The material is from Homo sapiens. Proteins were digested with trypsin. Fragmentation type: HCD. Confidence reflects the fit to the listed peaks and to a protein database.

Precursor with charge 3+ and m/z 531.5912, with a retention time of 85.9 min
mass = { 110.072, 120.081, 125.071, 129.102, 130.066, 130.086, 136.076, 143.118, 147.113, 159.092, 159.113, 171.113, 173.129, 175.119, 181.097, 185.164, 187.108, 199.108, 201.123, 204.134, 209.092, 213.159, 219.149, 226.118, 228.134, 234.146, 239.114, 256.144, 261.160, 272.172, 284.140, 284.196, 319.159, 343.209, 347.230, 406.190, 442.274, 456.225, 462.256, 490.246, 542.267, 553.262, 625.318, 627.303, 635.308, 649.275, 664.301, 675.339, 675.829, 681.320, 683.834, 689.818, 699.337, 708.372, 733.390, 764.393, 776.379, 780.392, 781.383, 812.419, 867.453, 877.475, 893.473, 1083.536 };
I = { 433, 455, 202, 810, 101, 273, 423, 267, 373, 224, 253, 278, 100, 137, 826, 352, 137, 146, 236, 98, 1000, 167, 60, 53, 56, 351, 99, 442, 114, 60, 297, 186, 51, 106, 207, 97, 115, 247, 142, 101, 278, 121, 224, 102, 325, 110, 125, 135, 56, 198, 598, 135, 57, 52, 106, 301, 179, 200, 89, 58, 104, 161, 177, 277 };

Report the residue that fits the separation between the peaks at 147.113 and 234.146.
Peak-to-peak difference 87.033; matches serine (S), residue mass 87.032.

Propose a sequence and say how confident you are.
EPPWSENKYDISK (almost certain)

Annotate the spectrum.
147.113,y1
234.146,y2
347.230,y3
462.256,y4
625.318,y5
867.453,y7
1083.536,y9
542.267,y9(2+)
635.308,y10(2+)
683.834,y11(2+)
456.225,y11(3+)
129.102,y1-H2O
130.086,y1-NH3
490.246,y8-NH3(2+)
209.092,b2-H2O
199.108,a2
136.076,immonium Y
159.092,immonium W